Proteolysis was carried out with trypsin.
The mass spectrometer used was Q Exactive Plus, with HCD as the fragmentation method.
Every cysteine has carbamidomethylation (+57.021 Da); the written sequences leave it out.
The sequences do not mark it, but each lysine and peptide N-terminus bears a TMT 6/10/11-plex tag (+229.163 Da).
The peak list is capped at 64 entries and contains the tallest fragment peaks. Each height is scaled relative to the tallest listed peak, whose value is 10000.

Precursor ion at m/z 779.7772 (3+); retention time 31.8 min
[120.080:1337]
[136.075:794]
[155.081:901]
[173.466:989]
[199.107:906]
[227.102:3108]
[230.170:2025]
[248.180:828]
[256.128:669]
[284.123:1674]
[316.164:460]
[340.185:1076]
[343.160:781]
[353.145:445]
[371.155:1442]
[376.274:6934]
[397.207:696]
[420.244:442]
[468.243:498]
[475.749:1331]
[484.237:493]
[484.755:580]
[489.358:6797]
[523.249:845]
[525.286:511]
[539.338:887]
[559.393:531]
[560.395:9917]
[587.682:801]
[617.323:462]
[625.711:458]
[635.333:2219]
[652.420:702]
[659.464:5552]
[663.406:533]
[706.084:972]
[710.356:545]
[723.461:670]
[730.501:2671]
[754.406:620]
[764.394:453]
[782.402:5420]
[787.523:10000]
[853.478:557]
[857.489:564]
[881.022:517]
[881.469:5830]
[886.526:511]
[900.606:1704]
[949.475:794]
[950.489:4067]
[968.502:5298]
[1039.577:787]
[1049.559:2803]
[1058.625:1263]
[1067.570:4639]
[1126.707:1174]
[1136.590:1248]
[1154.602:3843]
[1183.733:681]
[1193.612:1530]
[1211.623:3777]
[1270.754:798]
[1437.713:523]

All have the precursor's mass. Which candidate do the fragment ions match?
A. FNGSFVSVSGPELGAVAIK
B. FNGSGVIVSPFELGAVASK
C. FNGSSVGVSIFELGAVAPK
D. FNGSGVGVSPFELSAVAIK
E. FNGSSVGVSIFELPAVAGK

Candidate A. Per candidate, the matched b and y ions number 18 for A, 2 for B, 2 for C, 6 for D and 2 for E.

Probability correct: 99%
Assignments:
* 120.080 = immonium F
* 155.081 = internal GP
* 199.107 = internal PE-CO
* 227.102 = internal PE
* 230.170 = whole tag
* 284.123 = internal GPE
* 340.185 = internal PEL
* 371.155 = internal SGPE
* 376.274 = y1
* 397.207 = internal GPEL
* 468.243 = internal PELGA
* 489.358 = y2
* 560.395 = y3
* 617.323 = b4-H2O
* 635.333 = b4
* 659.464 = y4
* 730.501 = y5
* 754.406 = a5
* 764.394 = b5-H2O
* 782.402 = b5
* 787.523 = y6
* 853.478 = a6
* 881.469 = b6
* 900.606 = y7
* 950.489 = b7-H2O
* 968.502 = b7
* 1039.577 = a8
* 1049.559 = b8-H2O
* 1067.570 = b8
* 1126.707 = y9
* 1136.590 = b9-H2O
* 1154.602 = b9
* 1183.733 = y10
* 1193.612 = b10-H2O
* 1211.623 = b10
* 1270.754 = y11
* 1437.713 = b12